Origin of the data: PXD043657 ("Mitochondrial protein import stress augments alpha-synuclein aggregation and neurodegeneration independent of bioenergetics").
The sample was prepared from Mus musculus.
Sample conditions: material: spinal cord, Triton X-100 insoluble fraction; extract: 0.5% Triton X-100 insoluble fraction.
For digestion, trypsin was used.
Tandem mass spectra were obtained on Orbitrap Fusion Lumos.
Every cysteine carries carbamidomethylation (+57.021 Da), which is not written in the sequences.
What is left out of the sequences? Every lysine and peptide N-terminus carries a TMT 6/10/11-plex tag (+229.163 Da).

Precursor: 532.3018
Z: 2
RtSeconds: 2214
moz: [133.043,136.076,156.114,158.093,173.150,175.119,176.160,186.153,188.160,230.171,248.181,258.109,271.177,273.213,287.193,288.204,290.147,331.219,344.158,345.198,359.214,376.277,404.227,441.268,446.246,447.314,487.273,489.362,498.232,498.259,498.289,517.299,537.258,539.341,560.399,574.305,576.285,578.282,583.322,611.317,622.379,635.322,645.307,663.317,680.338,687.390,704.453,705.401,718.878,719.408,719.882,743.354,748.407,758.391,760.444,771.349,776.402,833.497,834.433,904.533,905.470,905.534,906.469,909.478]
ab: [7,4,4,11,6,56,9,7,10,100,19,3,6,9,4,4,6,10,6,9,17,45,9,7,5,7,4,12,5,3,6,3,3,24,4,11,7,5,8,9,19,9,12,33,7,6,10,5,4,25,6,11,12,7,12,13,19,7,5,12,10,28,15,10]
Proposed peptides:
1) DSGSSLIR (prob. 0.99)
Formula: C41[13C]4H79N12[15N]O16
Calculated mass: 1062.5872 Da
Mass error: +1.7 ppm
Explained intensity: 40%
Source protein: ATP-dependent translocase ABCB1 (Abcb1a, P21447)
Residues: 653-660
Observed mass: 1062.589 Da
Peak identities:
158.093  y1-NH3
175.119  y1
230.171  whole tag
271.177  y2-NH3
288.204  y2
345.198  b1
576.285  b4
635.322  a5
645.307  b5-H2O
663.317  b5
719.408  y7
748.407  a6
758.391  b6-H2O
776.402  b6